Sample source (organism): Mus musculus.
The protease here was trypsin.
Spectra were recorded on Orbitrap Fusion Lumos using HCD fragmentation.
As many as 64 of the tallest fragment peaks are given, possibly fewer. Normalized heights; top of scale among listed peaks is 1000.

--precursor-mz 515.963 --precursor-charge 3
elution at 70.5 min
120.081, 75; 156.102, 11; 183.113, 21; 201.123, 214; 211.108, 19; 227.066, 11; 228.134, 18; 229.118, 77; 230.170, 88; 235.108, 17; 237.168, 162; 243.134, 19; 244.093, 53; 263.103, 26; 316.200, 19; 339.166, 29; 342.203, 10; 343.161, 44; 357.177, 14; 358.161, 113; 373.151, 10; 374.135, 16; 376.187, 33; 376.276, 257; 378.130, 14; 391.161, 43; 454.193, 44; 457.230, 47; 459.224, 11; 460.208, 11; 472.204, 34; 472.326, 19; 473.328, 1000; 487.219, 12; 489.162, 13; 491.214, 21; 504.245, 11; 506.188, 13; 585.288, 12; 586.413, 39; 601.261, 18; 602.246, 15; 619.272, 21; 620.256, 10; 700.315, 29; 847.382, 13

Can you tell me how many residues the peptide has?
Residue count: 11.

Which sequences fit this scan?
DIEVQDFLIPK[TMT6plex] [near certain, 99%]

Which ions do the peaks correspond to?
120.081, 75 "immonium F"; 156.102, 11 "unknown"; 183.113, 21 "unknown"; 201.123, 214 "a2"; 211.108, 19 "b2-H2O"; 227.066, 11 "unknown"; 228.134, 18 "internal VQ"; 229.118, 77 "b2"; 230.170, 88 "tag ion"; 235.108, 17 "internal DF-CO"; 237.168, 162 "y2++"; 243.134, 19 "internal IE"; 244.093, 53 "internal QD"; 263.103, 26 "internal DF"; 316.200, 19 "unknown"; 339.166, 29 "internal EVQ-H2O"; 342.203, 10 "internal IEV"; 343.161, 44 "internal VQD"; 357.177, 14 "internal EVQ"; 358.161, 113 "b3"; 373.151, 10 "unknown"; 374.135, 16 "unknown"; 376.187, 33 "internal DFL"; 376.276, 257 "y1"; 378.130, 14 "unknown"; 391.161, 43 "internal QDF"; 454.193, 44 "unknown"; 457.230, 47 "b4"; 459.224, 11 "unknown"; 460.208, 11 "unknown"; 472.204, 34 "internal EVQD"; 472.326, 19 "unknown"; 473.328, 1000 "y2"; 487.219, 12 "unknown"; 489.162, 13 "unknown"; 491.214, 21 "unknown"; 504.245, 11 "internal QDFL"; 506.188, 13 "unknown"; 585.288, 12 "b5"; 586.413, 39 "y3"; 601.261, 18 "unknown"; 602.246, 15 "unknown"; 619.272, 21 "unknown"; 620.256, 10 "unknown"; 700.315, 29 "b6"; 847.382, 13 "b7"

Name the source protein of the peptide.
Cytochrome P450 2D9 (Cyp2d9, P11714), residues 384 to 394; the same sequence is also encoded elsewhere (other genes: 3).

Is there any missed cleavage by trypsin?
Count: 0.